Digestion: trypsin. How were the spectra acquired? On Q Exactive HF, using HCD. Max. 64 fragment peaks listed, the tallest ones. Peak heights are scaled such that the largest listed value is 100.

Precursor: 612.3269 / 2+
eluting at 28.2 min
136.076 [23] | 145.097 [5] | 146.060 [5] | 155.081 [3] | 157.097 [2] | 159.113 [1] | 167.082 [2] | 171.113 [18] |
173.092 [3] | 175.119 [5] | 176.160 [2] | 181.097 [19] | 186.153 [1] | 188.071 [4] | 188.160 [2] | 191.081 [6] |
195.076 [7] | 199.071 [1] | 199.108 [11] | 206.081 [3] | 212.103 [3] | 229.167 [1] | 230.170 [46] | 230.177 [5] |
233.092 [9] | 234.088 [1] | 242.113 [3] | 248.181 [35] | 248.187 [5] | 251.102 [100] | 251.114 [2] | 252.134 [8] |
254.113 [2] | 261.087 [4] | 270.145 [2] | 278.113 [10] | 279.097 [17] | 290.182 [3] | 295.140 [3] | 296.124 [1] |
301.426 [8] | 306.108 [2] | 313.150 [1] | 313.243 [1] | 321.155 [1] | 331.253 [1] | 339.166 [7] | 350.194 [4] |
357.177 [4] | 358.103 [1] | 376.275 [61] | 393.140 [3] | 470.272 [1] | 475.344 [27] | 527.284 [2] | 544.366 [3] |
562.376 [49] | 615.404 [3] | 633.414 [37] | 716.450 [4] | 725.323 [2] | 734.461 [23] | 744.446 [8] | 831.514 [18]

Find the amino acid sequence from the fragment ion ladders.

Precursor m/z 612.3269, charge 2+, neutral mass 1222.639 Da.

y series, C-terminal residue first, counted from water plus a proton (19.018):
y1 376.275: +357.257 = K(+229.16)
y2 475.344: +99.069 = V
y3 562.376: +87.032 = S
y4 633.414: +71.038 = A
y5 734.461: +101.047 = T
y6 831.514: +97.053 = P
Subtracting the last y ion from MH+: 392.13 = a gap of unknown composition

b series, N-terminal residue first, counted from a proton (1.007):
b2 279.097: +278.090 = possibly D + Y, or F + M, or M + M(+15.99)
b3 393.140: +114.043 = N

What the steps support is (278.090 Da)NPTASVK[+229.1629]; they leave the rest open.

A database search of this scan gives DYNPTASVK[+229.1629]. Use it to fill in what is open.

278.090 = DY (calculated 278.090)
Whole peptide: calculated 1222.640 Da, measured 1222.639.

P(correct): 99%
Explained peaks:
- 136.076: Imm-Y
- 145.097: internal-TA-CO
- 155.081: internal-TA-H2O
- 171.113: internal-PT-CO
- 173.092: internal-TA
- 181.097: internal-PT-H2O
- 199.108: internal-PT
- 212.103: internal-NP
- 230.170: tag ion
- 251.102: a_2
- 252.134: internal-PTA-H2O
- 261.087: b_2-H2O
- 270.145: internal-PTA
- 278.113: internal-YN
- 279.097: b_2
- 295.140: internal-NPT-H2O
- 313.150: internal-NPT
- 357.177: internal-PTAS
- 376.275: y_1
- 393.140: b_3
- 475.344: y_2
- 544.366: y_3-H2O
- 562.376: y_3
- 615.404: y_4-H2O
- 633.414: y_4
- 716.450: y_5-H2O
- 734.461: y_5
- 831.514: y_6